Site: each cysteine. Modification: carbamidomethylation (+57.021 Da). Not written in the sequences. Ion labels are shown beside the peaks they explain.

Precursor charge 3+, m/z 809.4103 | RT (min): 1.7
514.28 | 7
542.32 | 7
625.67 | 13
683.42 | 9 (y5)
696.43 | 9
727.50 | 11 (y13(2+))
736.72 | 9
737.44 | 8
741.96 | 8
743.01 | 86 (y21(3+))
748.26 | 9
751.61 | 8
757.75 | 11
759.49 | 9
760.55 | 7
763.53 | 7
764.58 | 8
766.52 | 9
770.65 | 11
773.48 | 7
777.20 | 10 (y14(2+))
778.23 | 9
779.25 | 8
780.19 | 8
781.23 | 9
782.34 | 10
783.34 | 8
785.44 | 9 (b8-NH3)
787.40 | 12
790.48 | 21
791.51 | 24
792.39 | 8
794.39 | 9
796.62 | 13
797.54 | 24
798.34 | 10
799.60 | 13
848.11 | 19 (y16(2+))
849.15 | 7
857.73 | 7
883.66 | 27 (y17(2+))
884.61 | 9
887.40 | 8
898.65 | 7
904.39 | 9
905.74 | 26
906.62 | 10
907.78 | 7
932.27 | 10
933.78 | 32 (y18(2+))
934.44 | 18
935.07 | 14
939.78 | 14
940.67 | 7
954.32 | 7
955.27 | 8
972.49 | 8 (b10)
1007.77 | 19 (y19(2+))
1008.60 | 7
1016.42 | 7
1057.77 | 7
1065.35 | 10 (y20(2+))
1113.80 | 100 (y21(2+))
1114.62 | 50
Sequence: QAPDFTAAAVLGSGEIVDKFNFK via the M+1 peak
Posterior probability: 0.50
Alternatives: QAPDFTAAAVLGSGEIVDKFN(+0.98)FK [0.20]; Q(+0.98)APDFTAAAVLGSGEIVDKFNFK [0.15]

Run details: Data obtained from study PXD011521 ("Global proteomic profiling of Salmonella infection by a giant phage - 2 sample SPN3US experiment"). The peptides come from proteins digested with trypsin. Measurements were performed with LTQ Orbitrap Velos as the instrument. The fragment scans are low resolution (about ±0.5 m/z).